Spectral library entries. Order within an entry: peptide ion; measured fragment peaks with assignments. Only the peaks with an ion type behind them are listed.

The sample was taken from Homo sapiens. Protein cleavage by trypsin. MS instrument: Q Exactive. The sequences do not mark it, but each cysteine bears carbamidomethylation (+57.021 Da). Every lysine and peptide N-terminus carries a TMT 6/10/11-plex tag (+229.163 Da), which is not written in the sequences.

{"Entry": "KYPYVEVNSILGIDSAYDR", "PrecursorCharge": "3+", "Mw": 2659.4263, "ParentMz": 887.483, "peaks": [[1238.720,100,"b6"],[1010.609,64,"b4"],[982.613,56,"a4"],[611.278,48,"y5"],[1109.676,39,"b5"],[175.119,34,"y1"],[750.491,34,"b2"],[230.170,33,"intact tag"],[1009.494,31,"y9"],[1081.683,28,"a5"],[896.411,28,"y8"],[587.428,27,"b1"],[1210.724,25,"a6"],[722.496,24,"a2"],[1451.830,24,"b8"],[1337.787,23,"b7"],[1520.852,16,"b9-H2O"],[726.304,9,"y6"],[136.076,9,"Y immonium"],[1538.863,8,"b9"],[1209.609,8,"y11"],[1323.656,7,"y12"],[273.119,7,"y2-NH3"],[436.183,7,"y3-NH3"],[1122.578,6,"y10"],[261.123,5,"YP internal"],[559.433,5,"a1"],[424.276,4,"b3 2+"],[1309.793,4,"a7"]]}
Posterior probability: 0.99

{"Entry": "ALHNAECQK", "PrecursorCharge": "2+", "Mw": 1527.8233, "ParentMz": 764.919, "peaks": [[230.170,100,"intact tag"],[301.207,68,"b1"],[414.291,37,"b2"],[273.212,31,"a1"],[110.071,19,"H immonium"],[376.275,18,"y1"],[551.350,18,"b3"],[664.366,15,"y3"],[978.492,13,"y6"],[523.357,10,"a3"],[504.336,7,"y2"],[386.297,7,"a2"],[864.447,7,"y5"],[793.408,6,"y4"],[252.108,6,"HN internal"],[251.150,4,"LH internal"]]}
Posterior probability: 0.99